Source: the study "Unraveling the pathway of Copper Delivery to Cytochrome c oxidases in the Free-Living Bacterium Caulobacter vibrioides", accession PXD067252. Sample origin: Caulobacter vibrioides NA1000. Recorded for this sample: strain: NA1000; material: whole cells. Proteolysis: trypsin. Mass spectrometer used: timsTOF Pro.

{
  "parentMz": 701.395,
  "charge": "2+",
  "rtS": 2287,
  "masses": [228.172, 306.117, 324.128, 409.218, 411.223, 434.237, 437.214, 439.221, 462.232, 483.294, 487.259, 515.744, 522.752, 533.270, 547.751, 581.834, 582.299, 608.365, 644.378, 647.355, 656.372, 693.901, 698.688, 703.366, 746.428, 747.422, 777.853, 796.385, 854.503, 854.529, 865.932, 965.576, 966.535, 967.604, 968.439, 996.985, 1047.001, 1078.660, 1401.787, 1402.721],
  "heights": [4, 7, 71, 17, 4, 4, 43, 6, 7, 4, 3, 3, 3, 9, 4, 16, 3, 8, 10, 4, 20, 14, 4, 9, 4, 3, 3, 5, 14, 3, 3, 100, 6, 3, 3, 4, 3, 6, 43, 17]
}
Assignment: DAHLPIVPEALAR
Confidence in the match: 90%
Modifications: none | Molecular formula: C63H104N18O18 | Calculated mass: 1400.7776 Da | Intensity explained: 66% | Backbone bonds with an ion: 5 of 12 | Protein match: Acetyltransferase, GNAT family (CCNA_00859, A0A0H3C7Z7) | Taxon: Caulobacter vibrioides
Assigned peaks: 965.576 y9 | 324.128 b3 | 437.214 b4 | 1401.787 precursor | 656.372 y6 | 409.218 a4 | 608.365 y11^2+ | 306.117 b3-18 | 1078.660 y10 | 483.294 y9^2+ | 411.223 int. PEAL | 746.428 b7 | 647.355 b6